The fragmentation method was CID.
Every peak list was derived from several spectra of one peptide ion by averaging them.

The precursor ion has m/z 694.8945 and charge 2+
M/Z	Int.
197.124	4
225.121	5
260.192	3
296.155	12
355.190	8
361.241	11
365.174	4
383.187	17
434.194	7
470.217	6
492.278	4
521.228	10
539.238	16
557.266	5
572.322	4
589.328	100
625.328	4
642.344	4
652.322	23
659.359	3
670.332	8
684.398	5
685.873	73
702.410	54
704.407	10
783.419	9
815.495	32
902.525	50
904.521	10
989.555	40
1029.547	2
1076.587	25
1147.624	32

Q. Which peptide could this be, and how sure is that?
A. QLASSSILPMTLK [99%]

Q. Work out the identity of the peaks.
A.
- b2-NH3, 225.121
- y2, 260.192
- b3-NH3, 296.155
- y3, 361.241
- b4-NH3, 383.187
- b5-NH3, 470.217
- y4, 492.278
- y5, 589.328
- b7-NH3, 670.332
- y6-H2O, 684.398
- p-H2O++, 685.873
- y6, 702.410
- b8-NH3, 783.419
- y7, 815.495
- y8, 902.525
- y9, 989.555
- y10, 1076.587
- y11, 1147.624

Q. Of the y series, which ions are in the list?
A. y2, y3, y4, y5, y6, y7, y8, y9, y10 and y11.

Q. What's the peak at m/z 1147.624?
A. The peak at m/z 1147.624 is assigned to y11, which represents the last 11 residues (ASSSILPMTLK), charge 1+.

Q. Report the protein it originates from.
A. Caffeic acid 3-O-methyltransferase (COMT, Q06509), residues 22 to 34.